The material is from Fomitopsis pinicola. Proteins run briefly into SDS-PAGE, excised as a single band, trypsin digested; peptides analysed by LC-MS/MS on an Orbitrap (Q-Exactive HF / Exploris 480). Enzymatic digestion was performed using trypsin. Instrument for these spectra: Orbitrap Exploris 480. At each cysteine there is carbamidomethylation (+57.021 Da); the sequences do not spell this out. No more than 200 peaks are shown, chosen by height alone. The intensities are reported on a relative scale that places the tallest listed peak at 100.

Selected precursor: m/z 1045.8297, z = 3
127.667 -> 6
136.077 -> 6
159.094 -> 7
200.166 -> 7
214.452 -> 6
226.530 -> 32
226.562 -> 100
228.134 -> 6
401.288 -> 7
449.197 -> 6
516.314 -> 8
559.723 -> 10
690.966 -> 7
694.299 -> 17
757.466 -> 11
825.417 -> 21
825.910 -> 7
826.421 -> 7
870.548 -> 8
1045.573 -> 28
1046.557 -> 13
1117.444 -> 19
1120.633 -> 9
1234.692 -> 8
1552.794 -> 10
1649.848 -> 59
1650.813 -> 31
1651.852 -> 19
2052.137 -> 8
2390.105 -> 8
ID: VGAFM(+15.99)CSYNAVNGVPSCANSYLLQDILR 90%
Calculated monoisotopic mass: 3134.4624 Da
Precursor mass error: +1.6 ppm
Share of listed intensity explained: 35%
Bond coverage: 10 of 27
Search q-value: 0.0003
Measured neutral mass: 3134.467 Da
Order not shown by the fragments: V1-A3, F4-A10, V11-V14, S16-A18, S20-Y21, L23-Q24, I26-R28
Annotated peaks: y3 = 401.288 | y4 = 516.314 | y6 = 757.466 | y7 = 870.548 | y9 = 1120.633 | y10 = 1234.692 | y13 = 1552.794 | y14 = 1649.848 | y14(2+) = 825.417 | b3 = 228.134 | b10 = 1117.444 | imm Y = 136.077